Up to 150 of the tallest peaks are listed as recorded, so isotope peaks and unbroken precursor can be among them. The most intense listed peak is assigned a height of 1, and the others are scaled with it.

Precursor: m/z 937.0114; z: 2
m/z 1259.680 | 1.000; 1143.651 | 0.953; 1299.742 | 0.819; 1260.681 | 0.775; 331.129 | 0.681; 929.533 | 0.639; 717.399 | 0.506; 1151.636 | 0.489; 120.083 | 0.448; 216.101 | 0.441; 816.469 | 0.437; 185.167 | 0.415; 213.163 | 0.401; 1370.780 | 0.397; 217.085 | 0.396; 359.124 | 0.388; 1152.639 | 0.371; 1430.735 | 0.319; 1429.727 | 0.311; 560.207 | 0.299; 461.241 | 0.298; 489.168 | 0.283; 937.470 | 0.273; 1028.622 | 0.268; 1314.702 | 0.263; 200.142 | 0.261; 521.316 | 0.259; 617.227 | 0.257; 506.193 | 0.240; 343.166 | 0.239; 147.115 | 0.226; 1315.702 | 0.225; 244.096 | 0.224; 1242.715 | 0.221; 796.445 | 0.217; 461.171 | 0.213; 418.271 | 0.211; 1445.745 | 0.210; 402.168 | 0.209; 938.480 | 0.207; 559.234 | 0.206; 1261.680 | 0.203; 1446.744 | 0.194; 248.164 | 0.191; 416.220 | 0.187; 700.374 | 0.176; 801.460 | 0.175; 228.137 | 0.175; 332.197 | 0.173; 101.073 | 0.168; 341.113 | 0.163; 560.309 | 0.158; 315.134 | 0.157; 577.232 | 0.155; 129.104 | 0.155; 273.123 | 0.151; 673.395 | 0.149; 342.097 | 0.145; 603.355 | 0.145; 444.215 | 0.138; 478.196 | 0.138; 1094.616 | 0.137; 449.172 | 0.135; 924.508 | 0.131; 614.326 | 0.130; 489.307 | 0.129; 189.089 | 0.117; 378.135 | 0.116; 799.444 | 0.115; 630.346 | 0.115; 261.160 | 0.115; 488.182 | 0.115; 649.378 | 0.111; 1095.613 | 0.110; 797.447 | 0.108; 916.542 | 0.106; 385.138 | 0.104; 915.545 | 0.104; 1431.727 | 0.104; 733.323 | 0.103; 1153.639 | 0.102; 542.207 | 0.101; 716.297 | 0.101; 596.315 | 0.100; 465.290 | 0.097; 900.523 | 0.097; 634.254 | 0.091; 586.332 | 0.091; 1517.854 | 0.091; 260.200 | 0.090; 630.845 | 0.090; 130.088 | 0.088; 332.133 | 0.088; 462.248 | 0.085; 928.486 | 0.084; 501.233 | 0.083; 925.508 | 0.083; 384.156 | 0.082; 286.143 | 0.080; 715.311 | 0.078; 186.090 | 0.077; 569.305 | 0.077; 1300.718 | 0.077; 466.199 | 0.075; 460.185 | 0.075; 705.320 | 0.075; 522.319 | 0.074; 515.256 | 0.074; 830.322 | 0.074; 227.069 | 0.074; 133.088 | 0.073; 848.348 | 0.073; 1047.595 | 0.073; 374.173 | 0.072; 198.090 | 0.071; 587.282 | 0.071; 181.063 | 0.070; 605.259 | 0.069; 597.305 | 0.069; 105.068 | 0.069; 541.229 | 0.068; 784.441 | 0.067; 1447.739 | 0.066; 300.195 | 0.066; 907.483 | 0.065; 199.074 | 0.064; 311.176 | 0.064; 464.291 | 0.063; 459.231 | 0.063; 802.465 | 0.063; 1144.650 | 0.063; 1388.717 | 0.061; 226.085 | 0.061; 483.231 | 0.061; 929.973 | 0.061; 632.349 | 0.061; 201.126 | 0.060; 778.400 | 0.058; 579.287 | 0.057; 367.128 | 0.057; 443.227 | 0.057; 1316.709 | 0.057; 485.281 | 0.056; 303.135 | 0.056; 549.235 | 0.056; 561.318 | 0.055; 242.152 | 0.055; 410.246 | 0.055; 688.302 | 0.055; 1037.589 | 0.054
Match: VLSQGEPDFVQLVEANK
Confidence: highly likely, 90%
Error: +24.2 ppm
Share of listed intensity explained: 29%
Measured neutral mass: 1872.008 Da
Order not shown by the fragments: V1-L2, P7-D8
Ion assignments: imm Q = 101.07, imm F = 120.08, y(1)-H2O = 129.10, y(1)-NH3 = 130.09, y(1) = 147.12, a(2) = 185.17, b(2) = 213.16, y(2) = 261.16, SQG internal = 273.12, b(3) = 300.20, QGE internal = 315.13, y(3) = 332.20, SQGE internal = 402.17, b(4)-H2O = 410.25, y(4)-H2O = 443.23, y(4)-NH3 = 444.22, PDFV internal = 459.23, y(4) = 461.24, y(4) isotope = 462.25, b(5) = 485.28, y(5) = 560.31, y(5) isotope = 561.32, b(6)-H2O = 596.32, b(6) = 614.33, y(11) 2+ = 630.35, y(11) 2+ isotope = 630.85, y(6) = 673.40, PDFVQL internal = 700.37, y(14)-H2O 2+ = 778.40, y(7)-NH3 = 784.44, y(7) = 801.46, y(7) isotope = 802.47, y(8) = 900.52, precursor-NH3 2+ = 928.49, y(9) = 1047.60, y(11) = 1259.68, y(11) isotope = 1260.68, y(11) 2nd isotope = 1261.68, y(12) = 1388.72, y(13) = 1445.75, y(13) isotope = 1446.74, y(13) 2nd isotope = 1447.74

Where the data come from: Sample conditions: material: bacterial cells; medium: meat simulation medium; time: exponential growth phase. Peptides were generated by digestion with trypsin. Mass spectrometer Q Exactive HF-X, fragmentation HCD.